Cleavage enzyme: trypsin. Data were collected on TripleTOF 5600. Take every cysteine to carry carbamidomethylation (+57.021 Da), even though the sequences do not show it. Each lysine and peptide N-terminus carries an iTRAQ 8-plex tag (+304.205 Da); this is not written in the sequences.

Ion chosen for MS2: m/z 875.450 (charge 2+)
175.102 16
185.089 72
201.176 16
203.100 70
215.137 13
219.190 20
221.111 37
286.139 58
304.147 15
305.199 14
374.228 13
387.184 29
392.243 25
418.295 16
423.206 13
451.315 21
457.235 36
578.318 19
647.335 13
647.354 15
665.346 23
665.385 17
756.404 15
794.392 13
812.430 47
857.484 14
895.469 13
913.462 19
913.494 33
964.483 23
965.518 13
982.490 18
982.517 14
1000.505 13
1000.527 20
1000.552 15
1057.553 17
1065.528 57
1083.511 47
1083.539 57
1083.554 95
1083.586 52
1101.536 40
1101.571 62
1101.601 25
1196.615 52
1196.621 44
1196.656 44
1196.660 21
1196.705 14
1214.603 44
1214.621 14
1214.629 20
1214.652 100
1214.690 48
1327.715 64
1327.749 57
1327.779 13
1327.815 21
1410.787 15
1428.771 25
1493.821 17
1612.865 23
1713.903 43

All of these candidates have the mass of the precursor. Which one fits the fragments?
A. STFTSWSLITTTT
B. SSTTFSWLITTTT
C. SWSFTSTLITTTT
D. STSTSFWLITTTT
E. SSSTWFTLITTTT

The peptide is SWSFTSTLITTTT (C). The b and y ions that match come to 7 for A, 7 for B, 12 for C, 8 for D and 9 for E.

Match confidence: almost certain, 99%
Ion assignments: {"221.111": "y2", "423.206": "y4", "392.243": "b1", "578.318": "b2", "665.346": "b3", "812.430": "b4", "913.462": "b5", "1000.505": "b6", "1101.536": "b7", "1214.629": "b8", "1327.715": "b9", "1428.771": "b10", "203.100": "y2-H2O", "304.147": "y3-H2O", "647.354": "b3-H2O", "895.469": "b5-H2O", "982.490": "b6-H2O", "1083.539": "b7-H2O", "1196.621": "b8-H2O", "1612.865": "b12-H2O"}